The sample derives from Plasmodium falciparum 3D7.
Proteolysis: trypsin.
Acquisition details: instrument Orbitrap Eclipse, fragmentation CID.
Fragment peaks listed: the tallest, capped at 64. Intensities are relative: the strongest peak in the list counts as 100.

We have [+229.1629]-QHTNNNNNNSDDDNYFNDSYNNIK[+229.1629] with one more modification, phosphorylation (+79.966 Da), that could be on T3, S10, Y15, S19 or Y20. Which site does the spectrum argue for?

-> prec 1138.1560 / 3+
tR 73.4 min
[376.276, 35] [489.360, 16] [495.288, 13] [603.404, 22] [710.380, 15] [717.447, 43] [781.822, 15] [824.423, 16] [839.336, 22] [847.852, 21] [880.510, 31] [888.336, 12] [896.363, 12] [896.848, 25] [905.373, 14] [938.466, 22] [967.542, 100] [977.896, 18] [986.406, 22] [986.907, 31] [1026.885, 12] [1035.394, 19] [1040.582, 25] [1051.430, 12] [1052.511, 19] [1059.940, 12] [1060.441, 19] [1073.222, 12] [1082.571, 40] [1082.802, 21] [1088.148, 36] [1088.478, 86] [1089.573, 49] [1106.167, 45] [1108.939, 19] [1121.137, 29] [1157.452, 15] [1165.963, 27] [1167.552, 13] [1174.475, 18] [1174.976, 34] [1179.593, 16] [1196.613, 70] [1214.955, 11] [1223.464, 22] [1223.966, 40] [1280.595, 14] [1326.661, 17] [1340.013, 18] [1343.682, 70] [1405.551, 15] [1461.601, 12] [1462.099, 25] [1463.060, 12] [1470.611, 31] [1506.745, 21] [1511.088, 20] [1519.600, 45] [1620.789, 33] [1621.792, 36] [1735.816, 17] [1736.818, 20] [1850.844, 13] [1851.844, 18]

Site assignment: S10 ([+229.1629]-QHTNNNNNNS[+79.9663]DDDNYFNDSYNNIK[+229.1629]). Take b12²⁺ at 839.336, b13²⁺ at 896.848 and y11 at 1620.789: this evidence fits S10 and not Y15. ion(s): b5 at 824.423, b6 at 938.466 and b7 at 1052.511 | fits: S10 | does not fit: T3. When tested against y6 at 967.542, y8 at 1196.613 and y9 at 1343.682, the placement at S10 holds and the placement at S19 does not.

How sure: 0.95
Labelled peaks: 376.276: y1, 489.360: y2, 495.288: b2, 603.404: y3, 710.380: b4, 717.447: y4, 781.822: b11²⁺, 824.423: b5, 839.336: b12²⁺, 847.852: b13-H3PO4²⁺, 880.510: y5, 888.336: b13-NH3²⁺, 896.848: b13²⁺, 938.466: b6, 967.542: y6, 986.406: b15-H3PO4²⁺, 986.907: b15-H3PO4²⁺+i, 1026.885: b15-NH3²⁺, 1035.394: b15²⁺, 1052.511: b7, 1059.940: b16-H3PO4²⁺, 1060.441: b16-H3PO4²⁺+i, 1082.571: y7, 1108.939: b16²⁺, 1174.475: b18-H3PO4²⁺, 1174.976: b18-H3PO4²⁺+i, 1179.593: y8-NH3, 1196.613: y8, 1214.955: b18-NH3²⁺, 1223.464: b18²⁺, 1223.966: b18²⁺+i, 1280.595: b9, 1326.661: y9-NH3, 1343.682: y9, 1506.745: y10, 1519.600: y23-NH3²⁺, 1620.789: y11, 1621.792: y11+i, 1735.816: y12, 1736.818: y12+i, 1850.844: y13, 1851.844: y13+i